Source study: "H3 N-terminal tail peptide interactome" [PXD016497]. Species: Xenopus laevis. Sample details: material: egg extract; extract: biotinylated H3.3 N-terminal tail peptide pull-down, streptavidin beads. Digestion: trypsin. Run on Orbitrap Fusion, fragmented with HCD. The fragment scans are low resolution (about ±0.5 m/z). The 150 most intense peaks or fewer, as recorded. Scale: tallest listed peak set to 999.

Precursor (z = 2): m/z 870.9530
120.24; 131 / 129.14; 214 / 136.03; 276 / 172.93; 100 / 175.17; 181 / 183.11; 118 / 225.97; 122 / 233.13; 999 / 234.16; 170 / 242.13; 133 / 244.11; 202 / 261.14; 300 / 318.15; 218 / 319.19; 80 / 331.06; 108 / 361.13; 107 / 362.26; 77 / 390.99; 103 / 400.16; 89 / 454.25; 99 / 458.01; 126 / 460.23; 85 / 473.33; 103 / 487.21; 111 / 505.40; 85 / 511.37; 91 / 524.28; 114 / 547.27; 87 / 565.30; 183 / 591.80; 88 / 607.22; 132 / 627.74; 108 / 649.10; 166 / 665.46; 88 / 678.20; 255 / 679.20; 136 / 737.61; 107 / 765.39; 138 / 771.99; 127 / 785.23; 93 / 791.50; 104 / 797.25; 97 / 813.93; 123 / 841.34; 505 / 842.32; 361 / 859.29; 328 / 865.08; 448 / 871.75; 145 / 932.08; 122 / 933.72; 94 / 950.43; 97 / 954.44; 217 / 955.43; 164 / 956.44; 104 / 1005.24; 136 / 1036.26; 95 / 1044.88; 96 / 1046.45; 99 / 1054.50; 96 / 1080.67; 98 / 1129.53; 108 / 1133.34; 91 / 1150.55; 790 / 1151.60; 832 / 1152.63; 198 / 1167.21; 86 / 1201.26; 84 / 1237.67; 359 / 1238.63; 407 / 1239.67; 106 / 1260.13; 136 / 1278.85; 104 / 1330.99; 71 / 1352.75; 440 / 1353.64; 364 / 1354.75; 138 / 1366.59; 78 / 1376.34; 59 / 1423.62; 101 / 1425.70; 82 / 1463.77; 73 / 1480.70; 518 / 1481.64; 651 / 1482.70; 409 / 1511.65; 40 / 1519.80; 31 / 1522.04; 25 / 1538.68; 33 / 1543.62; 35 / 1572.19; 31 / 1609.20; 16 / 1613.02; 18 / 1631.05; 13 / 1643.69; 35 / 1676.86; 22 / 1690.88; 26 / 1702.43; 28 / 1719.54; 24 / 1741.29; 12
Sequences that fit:
1. FIGADSPVIYITCSVR [0.99]
Precursor error: -0.1 ppm
Explained intensity: 38%
Bond coverage: 11 of 15
Protein match: Zona pellucida sperm-binding protein 3 (LOC108703555, A0A8J0U2G9)
Taxon: Xenopus laevis
Observed mass: 1739.891 Da
Residues the ladder does not order: F1-I2, P7-V8, T12-C13, S14-V15
Ions assigned:
y1: 175.17
y3: 361.13
y5: 565.30
y6: 678.20
y7: 841.34
y8: 954.44
y10: 1150.55
y11: 1237.67
y12: 1352.75
y13: 1423.62
y14: 1480.70
b2: 261.14
b3: 318.15
y5-H2O: 547.27
y14-NH3: 1463.77
a2: 233.13
a15: 1538.68
imm. Y: 136.03
y6 iso1: 679.20
y8 iso1: 955.43
y12 iso1: 1353.64